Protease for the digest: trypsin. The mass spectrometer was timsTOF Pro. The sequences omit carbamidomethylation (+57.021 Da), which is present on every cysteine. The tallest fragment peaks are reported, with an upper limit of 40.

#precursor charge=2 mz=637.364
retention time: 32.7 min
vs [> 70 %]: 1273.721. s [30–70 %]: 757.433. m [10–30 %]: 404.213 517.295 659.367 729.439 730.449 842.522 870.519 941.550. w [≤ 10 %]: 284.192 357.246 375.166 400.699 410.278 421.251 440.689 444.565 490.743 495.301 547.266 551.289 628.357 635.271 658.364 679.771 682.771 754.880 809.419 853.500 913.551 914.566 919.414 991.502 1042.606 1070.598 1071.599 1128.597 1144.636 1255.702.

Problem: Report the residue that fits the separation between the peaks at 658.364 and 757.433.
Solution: For a gap of 99.069, the match is valine (V), with residue mass 99.068.

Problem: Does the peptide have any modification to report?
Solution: No modifications to list.

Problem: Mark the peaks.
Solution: p at 1273.721; b7 at 757.433; b8 at 870.519; a8 at 842.522; b9 at 941.550; y4 at 404.213; a7 at 729.439; y5 at 517.295; a10 at 1042.606; b6 at 658.364; b10 M+1 at 1071.599; p-H2O^2 at 628.357; b10 at 1070.598; b5 at 495.301; b8-NH3 at 853.500; b4-NH3 at 421.251

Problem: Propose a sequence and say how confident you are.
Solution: RLPAGYVIAEGK, 99%

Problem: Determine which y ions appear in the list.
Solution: y4 and y5.

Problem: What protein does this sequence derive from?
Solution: Desmocollin-3-like (A0A8C2H101, Cyprinus carpio), residues 35 to 46; the same sequence is also encoded elsewhere (other genes: 2).

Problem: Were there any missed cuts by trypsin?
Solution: 1 (after R1).

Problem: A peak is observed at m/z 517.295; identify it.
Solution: m/z 517.295 is assigned as y5, that is, the last 5 residues (IAEGK), charge 1+.